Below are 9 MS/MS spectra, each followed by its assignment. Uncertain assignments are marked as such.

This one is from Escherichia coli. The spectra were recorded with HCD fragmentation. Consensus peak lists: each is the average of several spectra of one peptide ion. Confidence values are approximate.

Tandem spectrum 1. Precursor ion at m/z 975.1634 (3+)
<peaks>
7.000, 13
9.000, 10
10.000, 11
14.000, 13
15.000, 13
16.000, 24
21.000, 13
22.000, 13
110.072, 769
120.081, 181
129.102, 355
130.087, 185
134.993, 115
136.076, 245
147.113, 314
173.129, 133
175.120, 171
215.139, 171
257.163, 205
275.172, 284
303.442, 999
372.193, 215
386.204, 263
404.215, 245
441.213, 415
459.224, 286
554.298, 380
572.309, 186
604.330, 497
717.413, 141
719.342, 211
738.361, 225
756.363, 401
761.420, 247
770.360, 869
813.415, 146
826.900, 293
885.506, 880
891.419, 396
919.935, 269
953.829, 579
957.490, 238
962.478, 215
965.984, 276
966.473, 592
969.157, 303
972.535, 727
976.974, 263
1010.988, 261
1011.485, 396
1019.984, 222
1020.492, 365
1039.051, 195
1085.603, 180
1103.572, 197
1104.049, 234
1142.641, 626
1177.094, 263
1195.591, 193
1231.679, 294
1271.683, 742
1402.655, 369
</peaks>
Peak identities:
y1 +K 147.113
y2 +Q 275.172
y3 +E 404.215
y5 +SI 604.330
y6 +I 717.413
y8 +PA 885.506
y9 +S 972.535
y11 +GL 1142.641
y12 +E 1271.683
y14^2+ +HI 761.420
b3 +Q(pyro)FL 372.193
b4 +S 459.224
b5 +L 572.309
b6 +M(ox) 719.342
b12 1402.655
b13^2+ +H 770.360
b14^2+ +I 826.900
b15^2+ +E 891.419
b16^2+ +G 919.935
b18^2+ +LS 1019.984
y1-H2O 129.102
y1-NH3 130.087
y2-H2O 257.163
y3-H2O 386.204
y18-NH3^2+ 965.984
b4-H2O 441.213
b5-H2O 554.298
b18-H2O^2+ 1010.988
b18-NH3^2+ 1011.485
b22-NH3^2+ 1195.591
precursor-CH4SO^3+ 953.829
precursor-H2O^3+ 969.157
immonium H 110.072
immonium F 120.081
y18-NH3^2+ isotope 966.473
b18^2+ isotope 1020.492
Proposed sequence: Q(pyro)FLSLM(ox)EKPDVDHIEGLSPAISIEQK
Reliability: very strong
Matched intensity: 74%
Bonds covered: 16 of 25

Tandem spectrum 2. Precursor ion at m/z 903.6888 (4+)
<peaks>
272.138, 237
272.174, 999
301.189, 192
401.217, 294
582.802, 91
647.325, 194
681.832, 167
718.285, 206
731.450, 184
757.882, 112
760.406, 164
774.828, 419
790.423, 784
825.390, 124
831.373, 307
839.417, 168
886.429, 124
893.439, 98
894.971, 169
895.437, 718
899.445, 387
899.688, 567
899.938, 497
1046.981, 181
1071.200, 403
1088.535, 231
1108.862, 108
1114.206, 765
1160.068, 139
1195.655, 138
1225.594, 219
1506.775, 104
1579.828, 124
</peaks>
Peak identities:
y2 +PR 272.174
y3 +E 401.217
y14^2+ 760.406
y23^2+ 1160.068
b2 +RD 272.138
b10^2+ 582.802
b11^2+ +E 647.325
b20^2+ 1046.981
b31^3+ 1071.200
b32^3+ +E 1114.206
precursor-NH3^4+ 899.445
precursor-NH3^4+ isotope 899.688
precursor-NH3^4+ 2nd isotope 899.938
Proposed sequence: RDVRPPAGWEEPGASNNSGDNGSPKAPRPVDEPR
Reliability: weak

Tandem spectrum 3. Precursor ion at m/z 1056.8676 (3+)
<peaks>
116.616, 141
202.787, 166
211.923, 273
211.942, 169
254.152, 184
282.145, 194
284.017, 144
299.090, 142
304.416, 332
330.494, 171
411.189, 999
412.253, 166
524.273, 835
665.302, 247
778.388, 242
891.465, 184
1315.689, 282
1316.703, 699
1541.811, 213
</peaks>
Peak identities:
y6 665.302
y7 +I 778.388
y8 +I 891.465
y12 1315.689
b3 +Q(pyro)GI 282.145
b4 +E 411.189
b5 +L 524.273
a3 254.152
int(LIQG) 412.253
Proposed sequence: Q(pyro)GIELIQGYDASQLEPQPDLVIIGNAM(ox)TR
Reliability: strong
Matched intensity: 58%
Bonds covered: 7 of 28

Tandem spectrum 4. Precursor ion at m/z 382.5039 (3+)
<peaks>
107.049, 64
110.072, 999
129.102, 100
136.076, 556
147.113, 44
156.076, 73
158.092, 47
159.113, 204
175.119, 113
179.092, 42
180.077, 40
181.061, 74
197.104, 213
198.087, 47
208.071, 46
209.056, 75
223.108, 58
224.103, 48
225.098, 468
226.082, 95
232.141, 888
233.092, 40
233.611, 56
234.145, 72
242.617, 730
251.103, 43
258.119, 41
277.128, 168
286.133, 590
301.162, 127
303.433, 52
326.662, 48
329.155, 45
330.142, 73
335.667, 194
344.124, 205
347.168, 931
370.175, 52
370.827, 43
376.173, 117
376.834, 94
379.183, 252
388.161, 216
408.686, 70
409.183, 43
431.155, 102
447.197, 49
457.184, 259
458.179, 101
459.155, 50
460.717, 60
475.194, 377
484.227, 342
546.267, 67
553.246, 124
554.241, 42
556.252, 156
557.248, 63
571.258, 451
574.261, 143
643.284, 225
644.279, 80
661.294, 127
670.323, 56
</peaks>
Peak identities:
y1 +R 175.119
y2 +G 232.141
y3 +N(deam) 347.168
y4 +H 484.227
y4^2+ 242.617
y5 +S 571.258
y5^2+ 286.133
y6 +V 670.323
y6^2+ 335.667
y7^2+ +S 379.183
y8^2+ +Y 460.717
b2 +Q(pyro)N 226.082
y1-NH3 158.092
y3-H2O 329.155
y3-NH3 330.142
y5-H2O 553.246
y5-H2O^2+ 277.128
y6-H2O^2+ 326.662
y7-H2O^2+ 370.175
b2-H2O 208.071
b2-NH3 209.056
b4-NH3 459.155
a2 198.087
int(SH-CO) 197.104
int(YS-CO) 223.108
int(SH) 225.098
int(YS-H2O) 233.092
int(YS) 251.103
immonium H 110.072
immonium Y 136.076
y5-H2O isotope 554.241
Proposed sequence: Q(pyro)NYSVSHN(deam)GR
Reliability: very strong
Matched intensity: 69%
Bonds covered: 8 of 9

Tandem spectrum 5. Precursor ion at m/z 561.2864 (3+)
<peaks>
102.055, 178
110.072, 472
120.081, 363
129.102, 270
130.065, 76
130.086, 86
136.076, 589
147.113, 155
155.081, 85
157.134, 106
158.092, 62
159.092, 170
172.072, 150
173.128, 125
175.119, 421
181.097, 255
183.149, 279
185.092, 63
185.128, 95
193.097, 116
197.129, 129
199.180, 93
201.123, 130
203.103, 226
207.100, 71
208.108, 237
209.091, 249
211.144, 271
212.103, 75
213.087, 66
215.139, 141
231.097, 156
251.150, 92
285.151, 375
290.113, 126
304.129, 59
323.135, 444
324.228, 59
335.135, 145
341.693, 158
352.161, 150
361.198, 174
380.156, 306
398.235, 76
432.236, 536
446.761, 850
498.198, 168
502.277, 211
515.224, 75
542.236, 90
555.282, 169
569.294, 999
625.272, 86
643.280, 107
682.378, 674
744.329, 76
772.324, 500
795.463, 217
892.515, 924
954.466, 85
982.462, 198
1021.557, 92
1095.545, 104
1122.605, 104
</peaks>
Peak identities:
y1 +R 175.119
y2 +W 361.198
y3 +A 432.236
y4 +H 569.294
y4^2+ 285.151
y5 +L 682.378
y5^2+ 341.693
y6 +L 795.463
y6^2+ 398.235
y7 +P 892.515
y7^2+ 446.761
y8 +E 1021.557
y9 +T 1122.605
y1-NH3 158.092
y8-H2O^2+ 502.277
b2-H2O 208.108
b2-NH3 209.091
b3-NH3 323.135
b4-NH3 380.156
b5-H2O 542.236
b6-H2O 643.280
b7-H2O 772.324
b9-H2O 982.462
b10-H2O 1095.545
precursor-H2O^3+ 555.282
int(NG) 172.072
int(PL-CO) 183.149
int(TE-CO) 203.103
int(PL) 211.144
int(PN) 212.103
int(TE-H2O) 213.087
int(TE) 231.097
int(LH) 251.150
int(PLL) 324.228
int(NGY) 335.135
immonium E 102.055
immonium H 110.072
immonium Y 136.076
immonium W 159.092
Proposed sequence: QPNGYTEPLLHAWR
Reliability: very strong
Matched intensity: 78%
Bonds covered: 9 of 13

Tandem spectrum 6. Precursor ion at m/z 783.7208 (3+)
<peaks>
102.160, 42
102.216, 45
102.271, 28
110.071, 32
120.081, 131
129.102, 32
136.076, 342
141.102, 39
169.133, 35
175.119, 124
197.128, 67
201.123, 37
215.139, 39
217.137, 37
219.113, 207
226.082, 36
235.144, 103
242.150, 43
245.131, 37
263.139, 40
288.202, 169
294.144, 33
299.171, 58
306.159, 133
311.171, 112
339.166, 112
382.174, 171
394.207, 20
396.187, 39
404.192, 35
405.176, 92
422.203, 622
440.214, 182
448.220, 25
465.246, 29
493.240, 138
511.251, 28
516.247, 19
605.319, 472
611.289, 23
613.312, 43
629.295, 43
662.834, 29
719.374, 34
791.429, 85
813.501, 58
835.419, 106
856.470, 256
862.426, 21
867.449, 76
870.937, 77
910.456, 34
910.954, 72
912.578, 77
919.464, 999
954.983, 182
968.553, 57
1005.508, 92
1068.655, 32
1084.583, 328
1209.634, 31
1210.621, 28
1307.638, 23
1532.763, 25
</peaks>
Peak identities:
y1 +R 175.119
y2 +M 306.159
y7 867.449
y9 +WR 1209.634
y9^2+ 605.319
y10^2+ +D 662.834
y11^2+ +I 719.374
y13^2+ +TM 835.419
y14^2+ +A 870.937
y15^2+ +P 919.464
y16^2+ +A 954.983
y17^2+ +T 1005.508
y10-NH3 1307.638
y14-NH3^2+ 862.426
y15-H2O^2+ 910.456
y15-NH3^2+ 910.954
int(VVHE) 465.246
int(PATMID) 629.295
immonium H 110.071
y9 isotope 1210.621
Proposed sequence: Q(pyro)N(deam)LTAPATMIDWRPVVHEMR
Reliability: very strong
Matched intensity: 39%
Bonds covered: 11 of 19

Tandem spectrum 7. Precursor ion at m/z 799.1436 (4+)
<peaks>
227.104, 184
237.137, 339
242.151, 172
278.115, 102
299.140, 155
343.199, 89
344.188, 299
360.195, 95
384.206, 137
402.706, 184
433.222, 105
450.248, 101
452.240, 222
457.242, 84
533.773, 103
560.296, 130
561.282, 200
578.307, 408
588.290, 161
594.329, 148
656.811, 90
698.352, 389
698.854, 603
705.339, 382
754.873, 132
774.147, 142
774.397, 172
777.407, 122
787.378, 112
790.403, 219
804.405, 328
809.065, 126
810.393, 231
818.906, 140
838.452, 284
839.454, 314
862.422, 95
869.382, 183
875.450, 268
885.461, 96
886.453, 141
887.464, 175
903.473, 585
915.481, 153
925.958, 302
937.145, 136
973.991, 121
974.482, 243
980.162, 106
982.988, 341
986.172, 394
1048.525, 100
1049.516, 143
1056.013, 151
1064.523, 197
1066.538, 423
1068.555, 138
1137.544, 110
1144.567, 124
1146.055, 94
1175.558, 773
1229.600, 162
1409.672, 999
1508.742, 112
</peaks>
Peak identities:
y6 862.422
y9 +PSE 1175.558
y10^2+ +H 656.811
y11 +P 1409.672
y11^2+ 705.339
y12 +V 1508.742
y12^2+ 754.873
y13^2+ +Q 818.906
y14^2+ +L 875.450
y16^2+ +NT 982.988
y17^2+ +Y 1064.523
y18^2+ +Y 1146.055
b2 +QI 242.151
b4 +HA 450.248
b5 +Q 578.307
b7 +PE 804.405
b7^2+ 402.706
b8 +V 903.473
b8^2+ 452.240
b9 +Y 1066.538
b9^2+ 533.773
b10 +Y 1229.600
y13-NH3^2+ 810.393
y16-H2O^2+ 973.991
y16-NH3^2+ 974.482
y17-NH3^2+ 1056.013
y18-NH3^2+ 1137.544
b4-NH3 433.222
b5-H2O 560.296
b5-NH3 561.282
b7-NH3 787.378
b8-H2O 885.461
b8-NH3 886.453
b9-H2O 1048.525
b9-NH3 1049.516
int(PE) 227.104
int(YN) 278.115
int(TLQ) 343.199
int(NTLQ) 457.242
Proposed sequence: QIHAQPEVYYNTLQVPHPSEQMWLER
Reliability: very strong
Matched intensity: 62%
Bonds covered: 14 of 25

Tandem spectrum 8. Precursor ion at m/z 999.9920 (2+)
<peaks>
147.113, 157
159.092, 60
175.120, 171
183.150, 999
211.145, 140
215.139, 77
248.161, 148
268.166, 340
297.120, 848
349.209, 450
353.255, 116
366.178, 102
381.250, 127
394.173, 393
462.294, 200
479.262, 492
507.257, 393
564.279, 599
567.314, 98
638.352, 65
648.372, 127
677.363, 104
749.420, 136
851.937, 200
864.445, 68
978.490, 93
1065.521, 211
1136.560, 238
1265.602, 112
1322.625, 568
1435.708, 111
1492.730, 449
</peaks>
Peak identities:
y1 +K 147.113
y2 +T 248.161
y3 +T 349.209
y4 +I 462.294
y5 +W 648.372
y6 +T 749.420
y7 +D 864.445
y8 +N 978.490
y9 +S 1065.521
y10 +A 1136.560
y11 +E 1265.602
y12 +G 1322.625
y13 +L 1435.708
y14 +G 1492.730
y16^2+ +PI 851.937
b3 +Q(pyro)GQ 297.120
b4 +P 394.173
b5 +I 507.257
b6 +G 564.279
b7 +L 677.363
a4 366.178
a5 479.262
int(PI-CO) 183.150
int(PI) 211.145
int(IT) 215.139
int(PIG) 268.166
int(PIGL) 381.250
int(PIGLGE) 567.314
immonium W 159.092
Proposed sequence: Q(pyro)GQPIGLGEASNDTWITTK
Reliability: very strong
Matched intensity: 96%
Bonds covered: 16 of 18

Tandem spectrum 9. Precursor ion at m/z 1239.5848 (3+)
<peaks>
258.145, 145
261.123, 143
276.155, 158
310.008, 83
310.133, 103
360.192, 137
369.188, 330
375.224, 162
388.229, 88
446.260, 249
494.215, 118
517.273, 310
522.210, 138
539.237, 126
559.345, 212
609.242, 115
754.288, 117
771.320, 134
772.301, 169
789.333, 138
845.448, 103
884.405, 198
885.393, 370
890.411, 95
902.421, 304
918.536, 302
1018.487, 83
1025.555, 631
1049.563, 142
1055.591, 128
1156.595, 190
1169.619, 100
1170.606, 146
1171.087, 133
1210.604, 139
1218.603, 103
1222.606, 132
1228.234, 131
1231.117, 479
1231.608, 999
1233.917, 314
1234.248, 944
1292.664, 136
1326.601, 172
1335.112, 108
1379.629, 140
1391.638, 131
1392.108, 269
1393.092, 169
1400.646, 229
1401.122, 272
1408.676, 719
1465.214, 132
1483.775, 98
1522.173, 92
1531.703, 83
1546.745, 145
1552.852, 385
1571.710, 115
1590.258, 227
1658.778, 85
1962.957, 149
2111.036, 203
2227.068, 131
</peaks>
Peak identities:
y2 +EK 276.155
y3 +V 375.224
y4 +A 446.260
y5 +L 559.345
y8 +PYV 918.536
b4 522.210
b5 +S 609.242
b6 +Y 772.301
b7 +I 885.393
b16^2+ 1018.487
b22^2+ 1326.601
y2-H2O 258.145
b6-H2O 754.288
a4 494.215
precursor-NH3^3+ 1233.917
int(PYV) 360.192
precursor-NH3^3+ isotope 1234.248
Proposed sequence: Q(pyro)SWHSYIPYTDRIEYLGGC(cam)VNEM(ox)PYVLAVEK
Reliability: strong
Matched intensity: 29%
Bonds covered: 11 of 30